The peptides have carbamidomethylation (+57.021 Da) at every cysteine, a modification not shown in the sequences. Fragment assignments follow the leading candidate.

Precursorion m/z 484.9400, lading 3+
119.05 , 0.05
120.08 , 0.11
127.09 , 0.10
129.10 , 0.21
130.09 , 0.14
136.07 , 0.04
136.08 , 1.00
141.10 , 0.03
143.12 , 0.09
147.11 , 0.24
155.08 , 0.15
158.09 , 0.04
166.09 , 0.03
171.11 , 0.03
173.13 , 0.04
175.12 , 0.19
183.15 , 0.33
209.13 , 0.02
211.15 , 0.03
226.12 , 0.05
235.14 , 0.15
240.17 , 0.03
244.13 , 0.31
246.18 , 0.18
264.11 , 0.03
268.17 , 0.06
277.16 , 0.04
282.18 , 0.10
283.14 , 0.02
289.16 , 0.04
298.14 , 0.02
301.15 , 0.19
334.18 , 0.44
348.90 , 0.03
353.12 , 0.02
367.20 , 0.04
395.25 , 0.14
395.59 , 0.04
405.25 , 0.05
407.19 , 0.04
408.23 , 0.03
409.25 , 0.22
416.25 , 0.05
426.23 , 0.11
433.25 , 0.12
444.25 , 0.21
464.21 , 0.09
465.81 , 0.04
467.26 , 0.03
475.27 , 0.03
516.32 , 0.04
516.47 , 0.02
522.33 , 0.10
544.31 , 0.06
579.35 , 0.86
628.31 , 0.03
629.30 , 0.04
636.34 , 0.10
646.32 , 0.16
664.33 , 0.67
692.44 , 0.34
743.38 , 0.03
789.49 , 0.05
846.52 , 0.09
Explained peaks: 147.11 is y1 +K, 246.18 is y2 +V, 409.25 is y3 +Y, 522.33 is y4 +I, 579.35 is y5 +G, 692.44 is y6 +I, 789.49 is y7 +P, 395.25 is y7^2+, 846.52 is y8 +G, 244.13 is b2 +KD, 166.09 is b3^2+ +S, 444.25 is b4 +I, 664.33 is b6 +YG, 129.10 is y1-H2O, 130.09 is y1-NH3, 226.12 is b2-H2O, 426.23 is b4-H2O, 646.32 is b6-H2O, 743.38 is b7-H2O, 416.25 is a4, 636.34 is a6, 127.09 is GP-CO internal, 143.12 is IG-CO internal, 155.08 is GP internal, 171.11 is IG internal, 183.15 is PI-CO internal, 211.15 is PI internal, 268.17 is GPI internal, 277.16 is IY internal, 334.18 is IYG internal, 433.25 is GIYV internal, 544.31 is PIGIY internal, 136.08 is Imm-Y
Proposed peptide: KDSIYGPIGIYVK
Est. probability: 99%
PTMs: none | Chemical formula: C69H109N15O19 | Monoisotopic mass: 1451.8024 Da | Precursor error: -2.9 ppm | Intensity explained: 80% | Protein match: Pro-interleukin-16 (IL16, Q14005) | Residues: 235-247 | Protein's organism: Homo sapiens | Neutral mass: 1451.798 Da

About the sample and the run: The biological material was derived from Homo sapiens. Method used for fragmentation: HCD.